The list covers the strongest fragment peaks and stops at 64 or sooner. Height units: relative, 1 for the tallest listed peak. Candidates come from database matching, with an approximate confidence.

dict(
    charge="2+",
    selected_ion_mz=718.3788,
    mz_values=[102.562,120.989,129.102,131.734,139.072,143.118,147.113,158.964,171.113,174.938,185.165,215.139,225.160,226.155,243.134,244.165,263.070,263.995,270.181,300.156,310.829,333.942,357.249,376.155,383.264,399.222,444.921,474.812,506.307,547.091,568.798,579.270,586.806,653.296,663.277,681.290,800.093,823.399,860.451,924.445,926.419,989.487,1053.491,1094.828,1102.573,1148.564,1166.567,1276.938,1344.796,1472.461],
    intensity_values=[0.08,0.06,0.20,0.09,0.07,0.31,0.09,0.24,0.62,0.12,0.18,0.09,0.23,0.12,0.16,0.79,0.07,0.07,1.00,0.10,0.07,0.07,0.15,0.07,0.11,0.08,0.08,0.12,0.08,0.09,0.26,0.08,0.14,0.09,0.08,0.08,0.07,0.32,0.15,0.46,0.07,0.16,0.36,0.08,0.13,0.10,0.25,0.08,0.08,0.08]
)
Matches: {"GLVLETGFM(ox)DIPK": 0.99}
Modifications: oxidation on M9
Formula: C65H106N14O20S
Intensity explained: 65%
Bonds covered: 8 of 12
Measured neutral mass: 1434.743 Da
Residues the ladder does not order: G1-L2, G7-D10
Peaks accounted for:
m/z 129.102: y1-H2O
m/z 143.118: a2
m/z 147.113: y1
m/z 171.113: b2
m/z 215.139: internal LE-CO
m/z 226.155: y2-H2O
m/z 243.134: internal LE
m/z 244.165: y2
m/z 263.070: internal M(ox)D
m/z 270.181: b3
m/z 357.249: y3
m/z 376.155: internal M(ox)DI
m/z 383.264: b4
m/z 823.399: y7
m/z 860.451: y8-CH4SO
m/z 924.445: y8
m/z 989.487: y9-CH4SO
m/z 1053.491: y9
m/z 1102.573: y10-CH4SO
m/z 1148.564: y10-H2O
m/z 1166.567: y10

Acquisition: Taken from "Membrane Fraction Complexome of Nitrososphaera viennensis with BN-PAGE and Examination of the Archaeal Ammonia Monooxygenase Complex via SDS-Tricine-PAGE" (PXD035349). Species of origin: Nitrososphaera viennensis EN76. Sample conditions: strain: EN76; material: membrane fraction; medium: freshwater medium with ammonium chloride and pyruvate; setting: continuous bioreactor culture; extract: n-dodecyl-beta-D-maltoside solubilised membrane proteins, gel bands. Proteolytic enzyme: trypsin. Instrument = Q Exactive HF. These are deconvoluted peaks, so an ion of higher charge, the precursor included, can appear at its 1+ m/z.